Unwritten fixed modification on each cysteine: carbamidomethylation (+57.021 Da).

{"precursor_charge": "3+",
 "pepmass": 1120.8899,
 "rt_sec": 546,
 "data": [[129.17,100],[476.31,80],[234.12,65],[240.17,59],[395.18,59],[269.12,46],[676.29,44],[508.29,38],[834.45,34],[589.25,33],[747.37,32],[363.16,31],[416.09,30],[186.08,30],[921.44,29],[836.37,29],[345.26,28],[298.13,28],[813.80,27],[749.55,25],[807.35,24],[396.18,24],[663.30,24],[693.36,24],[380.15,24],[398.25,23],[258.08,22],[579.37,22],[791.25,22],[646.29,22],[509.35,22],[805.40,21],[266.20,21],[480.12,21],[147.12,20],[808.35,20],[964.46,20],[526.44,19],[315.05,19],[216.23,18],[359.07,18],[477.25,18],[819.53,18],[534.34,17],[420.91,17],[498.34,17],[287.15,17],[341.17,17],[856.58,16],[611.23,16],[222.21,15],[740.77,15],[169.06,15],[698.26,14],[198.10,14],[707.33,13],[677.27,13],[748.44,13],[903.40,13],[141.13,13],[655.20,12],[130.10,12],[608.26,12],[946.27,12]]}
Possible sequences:
1) EKTGQEYKPGNPPAEIGQNISSNSSASILESK 0.99
Elemental formula: C142H230N40O54
Monoisotopic mass: 3359.6481 Da
Precursor mass error: -0.1 ppm
Share of listed intensity explained: 39%
Cleavages seen: 15 of 31
Peak assignments: 147.12 [y1]; 234.12 [y2]; 240.17 [b2-H2O]; 258.08 [b2]; 341.17 [b3-H2O]; 359.07 [b3]; 363.16 [y3]; 416.09 [b4]; 476.31 [y4]; 477.25 [y4 iso1]; 589.25 [y5]; 676.29 [y6]; 677.27 [y6 iso1]; 747.37 [y7]; 748.44 [y7 iso1]; 749.55 [b14++]; 834.45 [y8]; 836.37 [b7]; 903.40 [y9-H2O]; 921.44 [y9]; 964.46 [b8]

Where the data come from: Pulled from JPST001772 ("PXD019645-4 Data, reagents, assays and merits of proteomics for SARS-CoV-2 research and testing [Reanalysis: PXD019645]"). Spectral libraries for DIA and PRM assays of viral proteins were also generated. The proteins underwent trypsin digestion. Spectra were acquired on Orbitrap Fusion Lumos. Low-resolution MS/MS; allow 0.5 m/z on fragment masses.